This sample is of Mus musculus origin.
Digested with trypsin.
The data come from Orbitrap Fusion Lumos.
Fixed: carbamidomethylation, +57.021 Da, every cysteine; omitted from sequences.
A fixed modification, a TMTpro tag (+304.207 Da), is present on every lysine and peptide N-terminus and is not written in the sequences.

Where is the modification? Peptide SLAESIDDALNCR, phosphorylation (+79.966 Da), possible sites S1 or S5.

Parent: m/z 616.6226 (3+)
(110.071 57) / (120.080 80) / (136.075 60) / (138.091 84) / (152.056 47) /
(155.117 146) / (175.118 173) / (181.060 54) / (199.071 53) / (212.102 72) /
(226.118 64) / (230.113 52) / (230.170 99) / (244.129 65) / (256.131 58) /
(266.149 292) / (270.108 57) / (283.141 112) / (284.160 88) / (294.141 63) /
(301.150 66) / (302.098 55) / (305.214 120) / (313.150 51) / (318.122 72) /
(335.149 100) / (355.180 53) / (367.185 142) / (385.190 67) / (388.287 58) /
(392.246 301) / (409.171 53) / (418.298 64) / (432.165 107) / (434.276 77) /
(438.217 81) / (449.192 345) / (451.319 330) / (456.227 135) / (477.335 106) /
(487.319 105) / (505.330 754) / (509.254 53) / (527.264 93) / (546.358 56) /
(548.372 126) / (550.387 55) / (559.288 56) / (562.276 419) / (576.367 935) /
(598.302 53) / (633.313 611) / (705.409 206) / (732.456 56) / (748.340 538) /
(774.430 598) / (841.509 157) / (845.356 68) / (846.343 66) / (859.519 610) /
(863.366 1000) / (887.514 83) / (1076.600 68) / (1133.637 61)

SLAES[Phospho]IDDALNCR, with S5 as the site. Agreement with b1 at 392.246, b2 at 505.330 and b3 at 576.367 is found for S5 but not for S1.

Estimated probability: 99%
Peak labels: 175.118 (y1) | 302.098 (DDA internal) | 305.214 (whole tag) | 318.122 (y2-17) | 335.149 (y2) | 392.246 (b1) | 432.165 (y3-17) | 449.192 (y3) | 477.335 (a2) | 487.319 (b2-18) | 505.330 (b2) | 548.372 (a3) | 562.276 (y4) | 576.367 (b3) | 633.313 (y5) | 705.409 (b4) | 748.340 (y6) | 774.430 (b5-98) | 845.356 (y7-18) | 846.343 (y7-17) | 863.366 (y7) | 887.514 (b6-98)